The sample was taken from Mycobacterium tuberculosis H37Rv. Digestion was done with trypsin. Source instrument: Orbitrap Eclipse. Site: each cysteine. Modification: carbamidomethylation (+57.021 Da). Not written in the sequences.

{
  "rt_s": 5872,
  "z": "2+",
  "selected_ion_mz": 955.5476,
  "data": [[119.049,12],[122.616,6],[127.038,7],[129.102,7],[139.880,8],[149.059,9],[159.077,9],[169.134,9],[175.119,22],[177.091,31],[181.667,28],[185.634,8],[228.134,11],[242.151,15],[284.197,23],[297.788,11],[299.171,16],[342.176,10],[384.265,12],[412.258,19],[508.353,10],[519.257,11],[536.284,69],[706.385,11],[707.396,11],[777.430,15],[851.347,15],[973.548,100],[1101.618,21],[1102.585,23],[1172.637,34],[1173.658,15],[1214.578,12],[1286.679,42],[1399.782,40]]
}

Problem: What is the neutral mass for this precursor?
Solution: The m/z less the proton mass (1.00728), all multiplied by 2, is 1909.081 Da.

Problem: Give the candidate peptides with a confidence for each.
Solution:
- AVLAGVLNAQPVAGIPTYR - 99%

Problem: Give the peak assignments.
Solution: 175.119 = y1, 228.134 = internal LN, 242.151 = internal LAG, 284.197 = b3, 299.171 = internal LNA, 412.258 = b5, 519.257 = y4-NH3, 536.284 = y4, 706.385 = y6, 777.430 = y7, 973.548 = y9, 1101.618 = y10, 1172.637 = y11, 1286.679 = y12, 1399.782 = y13

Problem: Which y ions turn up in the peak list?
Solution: y1, y4, y6, y7, y9, y10, y11, y12 and y13.

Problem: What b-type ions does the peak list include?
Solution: b3 and b5.

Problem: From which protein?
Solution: Uncharacterized aminopeptidase Rv1333 (Rv1333, P9WM23), residues 317 to 335.

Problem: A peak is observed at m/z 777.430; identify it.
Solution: m/z 777.430 is y7: the last 7 residues (AGIPTYR), charge 1+.